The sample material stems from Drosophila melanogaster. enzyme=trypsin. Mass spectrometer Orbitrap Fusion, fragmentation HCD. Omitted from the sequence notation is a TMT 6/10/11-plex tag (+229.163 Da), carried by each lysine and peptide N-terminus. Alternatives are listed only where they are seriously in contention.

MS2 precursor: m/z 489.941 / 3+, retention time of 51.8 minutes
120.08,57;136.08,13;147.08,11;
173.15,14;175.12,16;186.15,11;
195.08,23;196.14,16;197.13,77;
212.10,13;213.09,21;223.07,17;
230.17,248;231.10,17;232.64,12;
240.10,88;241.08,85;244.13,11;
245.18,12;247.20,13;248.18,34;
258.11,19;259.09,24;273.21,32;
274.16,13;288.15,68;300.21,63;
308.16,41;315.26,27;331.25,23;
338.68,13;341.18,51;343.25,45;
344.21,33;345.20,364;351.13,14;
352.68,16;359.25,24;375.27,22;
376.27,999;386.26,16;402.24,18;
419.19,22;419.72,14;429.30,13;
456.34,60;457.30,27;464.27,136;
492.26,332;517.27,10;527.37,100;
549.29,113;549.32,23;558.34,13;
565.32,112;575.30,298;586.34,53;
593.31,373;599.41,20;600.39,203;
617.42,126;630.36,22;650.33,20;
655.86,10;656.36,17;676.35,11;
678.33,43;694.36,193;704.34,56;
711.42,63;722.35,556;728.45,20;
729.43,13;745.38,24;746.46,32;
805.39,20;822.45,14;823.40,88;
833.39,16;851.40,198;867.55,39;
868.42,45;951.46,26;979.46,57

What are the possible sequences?
DFTEEQLK, probability 99%

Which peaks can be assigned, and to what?
y1 376.27, y2++ 245.18, y3 617.42, y4 746.46, b1 345.20, b2 492.26, b3 593.31, b4 722.35, b5 851.40, b6 979.46, y1-NH3 359.25, y3-H2O 599.41, y3-NH3 600.39, y4-H2O 728.45, y4-NH3 729.43, b3-H2O 575.30, b4-H2O 704.34, b5-H2O 833.39, a2 464.27, a3 565.32, a4 694.36, a5 823.40, a6 951.46, int TE-H2O 213.09, int TE 231.10, int EQ-H2O 240.10, int EE-H2O 241.08, int EQ 258.11, int EE 259.09, imm F 120.08, cleaved tag 230.17

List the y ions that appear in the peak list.
y1, y2, y3 and y4.

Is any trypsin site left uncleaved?
No missed sites.

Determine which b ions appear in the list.
b1, b2, b3, b4, b5 and b6.

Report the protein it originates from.
Muscle-specific protein 20 (Mp20, P14318), residues 144 to 151.